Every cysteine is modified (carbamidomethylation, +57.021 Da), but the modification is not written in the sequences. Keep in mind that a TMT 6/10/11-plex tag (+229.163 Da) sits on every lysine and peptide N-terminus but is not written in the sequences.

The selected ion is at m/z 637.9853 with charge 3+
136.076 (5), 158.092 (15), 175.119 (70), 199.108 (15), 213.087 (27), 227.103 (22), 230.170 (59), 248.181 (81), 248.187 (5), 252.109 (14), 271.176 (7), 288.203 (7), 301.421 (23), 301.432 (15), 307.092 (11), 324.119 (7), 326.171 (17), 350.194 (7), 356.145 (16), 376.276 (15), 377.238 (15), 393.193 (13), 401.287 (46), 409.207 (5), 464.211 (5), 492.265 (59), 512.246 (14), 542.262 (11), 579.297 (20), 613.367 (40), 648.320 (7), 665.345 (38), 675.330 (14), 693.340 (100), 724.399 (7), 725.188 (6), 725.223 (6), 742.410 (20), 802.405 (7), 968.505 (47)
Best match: FDSNHNPEEPDIIR
Conf.: 0.99
Also possible: -
Precursor error: +0.8 ppm; Intensity explained: 76%; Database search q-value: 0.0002; Source protein: Erbin (Erbin, Q80TH2); Taxon: Mus musculus; Residues the ladder does not order: H5-N6, P7-E8, P10-D11
Peak labels: {"175.119": "y1 +R", "288.203": "y2 +I", "401.287": "y3 +I", "613.367": "y5 +PD", "742.410": "y6 +E", "968.505": "y8 +PE", "377.238": "b1 +F", "492.265": "b2 +D", "579.297": "b3 +S", "693.340": "b4 +N", "158.092": "y1-NH3", "271.176": "y2-NH3", "724.399": "y6-H2O", "675.330": "b4-H2O", "464.211": "b6-NH3^2", "512.246": "b7-H2O^2", "665.345": "a4", "199.108": "internal PE-CO", "213.087": "internal PD", "227.103": "internal PE", "252.109": "internal NH", "326.171": "internal PDI", "356.145": "internal PEE", "230.170": "intact tag"}

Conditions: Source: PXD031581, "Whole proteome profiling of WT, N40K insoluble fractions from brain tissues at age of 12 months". This sample is of Mus musculus origin. Conditions of this sample: run type: fraction series; material: hippocampus; time: 12 months of age; extract: RIPA-insoluble fraction (8 M urea, 2% SDS); tmt mix: wild type and N40K transgenic; fraction: 25. Proteins were proteolysed with trypsin. Acquisition details: instrument Q Exactive HF, fragmentation HCD.